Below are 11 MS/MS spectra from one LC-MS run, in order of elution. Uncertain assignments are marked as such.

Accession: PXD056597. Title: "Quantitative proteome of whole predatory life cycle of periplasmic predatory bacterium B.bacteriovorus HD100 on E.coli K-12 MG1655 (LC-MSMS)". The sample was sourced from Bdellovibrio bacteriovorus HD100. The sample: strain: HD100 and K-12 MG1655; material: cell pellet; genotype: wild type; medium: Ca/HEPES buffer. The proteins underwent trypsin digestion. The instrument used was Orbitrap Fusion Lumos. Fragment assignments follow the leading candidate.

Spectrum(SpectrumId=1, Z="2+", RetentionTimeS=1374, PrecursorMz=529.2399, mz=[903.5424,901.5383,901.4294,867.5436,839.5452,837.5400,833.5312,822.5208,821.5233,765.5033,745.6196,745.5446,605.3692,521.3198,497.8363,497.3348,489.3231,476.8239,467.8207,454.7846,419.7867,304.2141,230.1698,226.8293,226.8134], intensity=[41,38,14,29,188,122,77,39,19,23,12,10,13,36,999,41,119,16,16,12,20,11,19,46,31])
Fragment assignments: -
Hits: not identified

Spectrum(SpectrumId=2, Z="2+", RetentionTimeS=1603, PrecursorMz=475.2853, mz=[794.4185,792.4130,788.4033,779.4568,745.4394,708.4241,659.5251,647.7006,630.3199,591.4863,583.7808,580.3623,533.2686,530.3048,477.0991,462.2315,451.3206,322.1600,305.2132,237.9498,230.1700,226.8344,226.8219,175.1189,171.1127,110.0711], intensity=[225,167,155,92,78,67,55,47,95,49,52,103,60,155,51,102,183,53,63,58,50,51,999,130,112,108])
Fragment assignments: -
Hits: not identified

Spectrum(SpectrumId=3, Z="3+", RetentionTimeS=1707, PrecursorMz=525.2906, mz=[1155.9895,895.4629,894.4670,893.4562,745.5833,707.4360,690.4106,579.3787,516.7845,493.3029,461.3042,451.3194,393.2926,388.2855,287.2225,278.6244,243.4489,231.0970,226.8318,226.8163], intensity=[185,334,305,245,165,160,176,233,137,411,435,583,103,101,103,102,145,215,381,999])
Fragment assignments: -
Hits: no peptide assigned

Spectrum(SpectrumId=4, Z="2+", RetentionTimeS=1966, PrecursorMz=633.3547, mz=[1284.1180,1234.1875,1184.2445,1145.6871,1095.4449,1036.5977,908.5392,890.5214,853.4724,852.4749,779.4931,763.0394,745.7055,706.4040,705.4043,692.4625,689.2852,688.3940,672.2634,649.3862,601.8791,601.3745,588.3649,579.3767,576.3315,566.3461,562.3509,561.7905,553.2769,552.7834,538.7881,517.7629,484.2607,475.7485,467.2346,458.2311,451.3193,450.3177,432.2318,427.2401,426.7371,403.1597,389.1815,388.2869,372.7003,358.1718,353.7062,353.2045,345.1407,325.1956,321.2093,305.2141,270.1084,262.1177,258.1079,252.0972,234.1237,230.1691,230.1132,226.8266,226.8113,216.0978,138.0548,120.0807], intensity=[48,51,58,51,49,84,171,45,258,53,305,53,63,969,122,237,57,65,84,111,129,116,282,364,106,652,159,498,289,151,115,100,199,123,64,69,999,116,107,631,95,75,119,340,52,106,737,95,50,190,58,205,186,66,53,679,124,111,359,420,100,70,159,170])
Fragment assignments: -
Hits: not identified

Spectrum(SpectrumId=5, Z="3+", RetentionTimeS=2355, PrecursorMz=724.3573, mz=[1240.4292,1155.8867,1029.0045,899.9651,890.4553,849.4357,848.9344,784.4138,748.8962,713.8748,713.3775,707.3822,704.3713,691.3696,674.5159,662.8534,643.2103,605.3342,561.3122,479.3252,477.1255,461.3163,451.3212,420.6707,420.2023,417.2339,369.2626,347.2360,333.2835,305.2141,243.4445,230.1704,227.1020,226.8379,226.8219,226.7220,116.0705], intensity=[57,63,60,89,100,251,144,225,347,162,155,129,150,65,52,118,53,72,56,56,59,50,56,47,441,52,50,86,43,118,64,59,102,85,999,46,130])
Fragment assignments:
mz,ion
116.0705,y1
227.1020,y2-H2O
305.2141,whole tag
369.2626,b1²⁺
605.3342,b5²⁺
662.8534,b6²⁺
704.3713,b7-H2O²⁺
713.3775,b7²⁺
713.8748,b7²⁺ 13C
748.8962,b8²⁺
784.4138,b9²⁺
848.9344,b10²⁺
849.4357,b10²⁺ 13C
890.4553,b11-H2O²⁺
Hits:
1) (+304.21)-K(+304.21)NQDDDTAAETEEP	98%
Modifications: a TMTpro tag on the N-terminus and a TMTpro tag on K1 | Monoisotopic mass: 2170.0523 Da | Error: -1.0 ppm | Taxon: Bdellovibrio bacteriovorus

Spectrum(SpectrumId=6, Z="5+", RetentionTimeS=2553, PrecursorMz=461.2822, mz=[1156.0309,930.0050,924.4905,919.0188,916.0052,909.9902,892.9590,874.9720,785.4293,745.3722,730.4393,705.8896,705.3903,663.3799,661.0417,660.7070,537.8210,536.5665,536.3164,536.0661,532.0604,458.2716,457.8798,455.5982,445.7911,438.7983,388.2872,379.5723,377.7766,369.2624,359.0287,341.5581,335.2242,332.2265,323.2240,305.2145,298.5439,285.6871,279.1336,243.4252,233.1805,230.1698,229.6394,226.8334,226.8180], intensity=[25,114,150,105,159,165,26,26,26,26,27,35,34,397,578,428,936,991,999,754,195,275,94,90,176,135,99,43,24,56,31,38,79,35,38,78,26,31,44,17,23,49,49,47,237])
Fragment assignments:
mz,ion
229.6394,y4²⁺
298.5439,b2³⁺
305.2145,whole tag
341.5581,b3³⁺
369.2624,b1²⁺
379.5723,b4³⁺
438.7983,b2-NH3²⁺
445.7911,y5²⁺
457.8798,precursor-NH3⁵⁺
458.2716,y4
705.3903,y9²⁺
705.8896,y9²⁺ 13C
Hits:
1) (+304.21)-K(+304.21)RENFEK(+304.21)PSVR	55%

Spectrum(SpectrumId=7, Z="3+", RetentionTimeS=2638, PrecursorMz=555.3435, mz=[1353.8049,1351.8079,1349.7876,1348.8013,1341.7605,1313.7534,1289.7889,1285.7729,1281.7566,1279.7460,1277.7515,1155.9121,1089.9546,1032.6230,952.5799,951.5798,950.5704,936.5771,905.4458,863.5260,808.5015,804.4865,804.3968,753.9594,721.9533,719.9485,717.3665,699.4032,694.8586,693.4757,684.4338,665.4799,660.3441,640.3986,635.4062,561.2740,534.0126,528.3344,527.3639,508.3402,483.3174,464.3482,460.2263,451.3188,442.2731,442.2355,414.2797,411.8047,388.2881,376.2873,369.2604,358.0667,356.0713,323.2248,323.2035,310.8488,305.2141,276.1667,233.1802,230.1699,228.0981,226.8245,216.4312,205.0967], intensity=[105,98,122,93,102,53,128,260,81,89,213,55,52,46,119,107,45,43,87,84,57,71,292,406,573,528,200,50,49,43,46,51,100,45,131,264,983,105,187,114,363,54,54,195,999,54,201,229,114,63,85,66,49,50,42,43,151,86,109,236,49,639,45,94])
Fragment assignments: -
Hits: not identified

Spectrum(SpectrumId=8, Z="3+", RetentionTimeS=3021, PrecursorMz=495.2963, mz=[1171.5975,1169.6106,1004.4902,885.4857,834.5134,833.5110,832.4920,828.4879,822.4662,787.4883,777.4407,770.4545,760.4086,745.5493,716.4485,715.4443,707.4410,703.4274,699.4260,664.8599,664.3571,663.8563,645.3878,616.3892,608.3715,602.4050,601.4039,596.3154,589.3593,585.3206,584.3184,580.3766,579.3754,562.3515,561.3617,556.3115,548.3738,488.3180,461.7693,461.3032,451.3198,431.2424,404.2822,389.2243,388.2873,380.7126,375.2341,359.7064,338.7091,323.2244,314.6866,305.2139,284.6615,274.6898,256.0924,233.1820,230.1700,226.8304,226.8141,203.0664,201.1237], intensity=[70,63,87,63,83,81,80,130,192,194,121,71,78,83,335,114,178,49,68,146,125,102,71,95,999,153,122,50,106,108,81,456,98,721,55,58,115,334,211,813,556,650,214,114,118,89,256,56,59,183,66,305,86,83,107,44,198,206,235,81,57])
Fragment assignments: -
Hits: no confident match

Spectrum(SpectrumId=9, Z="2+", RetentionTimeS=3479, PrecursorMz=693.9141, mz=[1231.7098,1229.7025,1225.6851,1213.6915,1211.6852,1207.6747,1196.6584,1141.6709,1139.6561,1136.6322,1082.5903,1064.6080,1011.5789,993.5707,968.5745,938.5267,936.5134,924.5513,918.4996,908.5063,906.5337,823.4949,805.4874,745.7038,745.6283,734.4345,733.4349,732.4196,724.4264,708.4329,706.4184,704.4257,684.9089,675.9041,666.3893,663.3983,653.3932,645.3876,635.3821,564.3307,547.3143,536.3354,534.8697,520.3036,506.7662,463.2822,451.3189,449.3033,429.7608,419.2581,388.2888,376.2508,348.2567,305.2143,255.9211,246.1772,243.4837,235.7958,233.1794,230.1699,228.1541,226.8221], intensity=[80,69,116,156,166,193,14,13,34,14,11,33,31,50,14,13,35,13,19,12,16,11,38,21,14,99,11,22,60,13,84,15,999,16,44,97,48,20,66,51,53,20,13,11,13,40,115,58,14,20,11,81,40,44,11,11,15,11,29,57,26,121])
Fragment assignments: -
Hits: not identified

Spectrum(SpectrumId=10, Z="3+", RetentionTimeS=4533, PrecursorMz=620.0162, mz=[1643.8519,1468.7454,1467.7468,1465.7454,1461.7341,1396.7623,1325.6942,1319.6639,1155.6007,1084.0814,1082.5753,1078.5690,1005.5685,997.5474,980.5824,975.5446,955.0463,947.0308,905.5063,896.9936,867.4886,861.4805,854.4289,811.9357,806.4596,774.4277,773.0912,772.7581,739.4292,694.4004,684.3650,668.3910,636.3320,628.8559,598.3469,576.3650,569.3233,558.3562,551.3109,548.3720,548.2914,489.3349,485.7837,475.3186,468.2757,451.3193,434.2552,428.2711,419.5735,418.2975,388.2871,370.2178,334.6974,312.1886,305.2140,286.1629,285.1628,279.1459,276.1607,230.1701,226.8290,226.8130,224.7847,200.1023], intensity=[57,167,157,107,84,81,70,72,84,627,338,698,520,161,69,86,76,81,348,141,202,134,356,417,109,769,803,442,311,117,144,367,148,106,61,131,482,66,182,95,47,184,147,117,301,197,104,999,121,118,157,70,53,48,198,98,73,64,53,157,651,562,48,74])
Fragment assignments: -
Hits: unassigned

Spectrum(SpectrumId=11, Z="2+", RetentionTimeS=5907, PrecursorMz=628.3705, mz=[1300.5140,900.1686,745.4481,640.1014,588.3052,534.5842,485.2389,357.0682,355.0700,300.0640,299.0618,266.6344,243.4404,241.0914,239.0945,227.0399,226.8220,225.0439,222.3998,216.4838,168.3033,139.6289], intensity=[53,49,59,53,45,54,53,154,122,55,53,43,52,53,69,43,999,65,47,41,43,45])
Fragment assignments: -
Hits: no confident match